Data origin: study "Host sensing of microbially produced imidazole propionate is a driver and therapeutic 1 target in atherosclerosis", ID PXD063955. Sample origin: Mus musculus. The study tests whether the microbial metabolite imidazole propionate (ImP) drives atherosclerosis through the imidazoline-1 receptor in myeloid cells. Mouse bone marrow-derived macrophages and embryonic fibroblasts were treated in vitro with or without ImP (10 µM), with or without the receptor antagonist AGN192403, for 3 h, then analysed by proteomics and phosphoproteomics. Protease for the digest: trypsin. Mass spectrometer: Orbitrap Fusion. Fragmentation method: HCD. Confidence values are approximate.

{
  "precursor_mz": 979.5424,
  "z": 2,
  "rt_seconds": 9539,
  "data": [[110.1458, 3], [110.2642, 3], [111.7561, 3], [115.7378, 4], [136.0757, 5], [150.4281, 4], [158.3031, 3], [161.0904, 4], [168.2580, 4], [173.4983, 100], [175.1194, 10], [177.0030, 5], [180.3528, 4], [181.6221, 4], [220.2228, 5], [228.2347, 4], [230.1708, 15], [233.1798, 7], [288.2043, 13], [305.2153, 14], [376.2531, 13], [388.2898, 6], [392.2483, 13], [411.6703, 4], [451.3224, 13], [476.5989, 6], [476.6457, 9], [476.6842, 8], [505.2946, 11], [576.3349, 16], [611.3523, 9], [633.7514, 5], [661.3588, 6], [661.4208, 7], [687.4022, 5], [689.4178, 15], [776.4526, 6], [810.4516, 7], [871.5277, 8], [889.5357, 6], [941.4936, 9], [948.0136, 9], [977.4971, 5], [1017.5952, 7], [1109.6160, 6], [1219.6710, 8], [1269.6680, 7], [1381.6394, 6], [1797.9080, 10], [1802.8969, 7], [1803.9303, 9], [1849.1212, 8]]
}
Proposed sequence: (tmtpro)-AEAISLQMAQC(cam)K(tmtpro), probability 99%
Modified residues: a TMTpro tag on the N-terminus, carbamidomethylation on C11 and a TMTpro tag on K12 | Formula: C71[13C]14H146N18[15N]4O25S2 | Theoretical neutral mass: 1957.0622 Da | Precursor error: +4.1 ppm | Backbone bonds with an ion: 11 of 11 | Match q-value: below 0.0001 | Source protein: TBC1 domain family member 15 (Tbc1d15, Q9CXF4) | Residues: 590-601 | Taxon: Mus musculus | Observed mass: 1957.070 Da | Stretches of unproven order: none
Ion assignments:
m/z 451.3224: y1
m/z 611.3523: y2
m/z 810.4516: y4
m/z 941.4936: y5
m/z 1269.6680: y8
m/z 376.2531: b1
m/z 505.2946: b2
m/z 576.3349: b3
m/z 689.4178: b4
m/z 776.4526: b5
m/z 889.5357: b6
m/z 1017.5952: b7
m/z 1219.6710: b9
m/z 871.5277: b6-H2O
m/z 661.4208: a4
m/z 305.2153: cleaved tag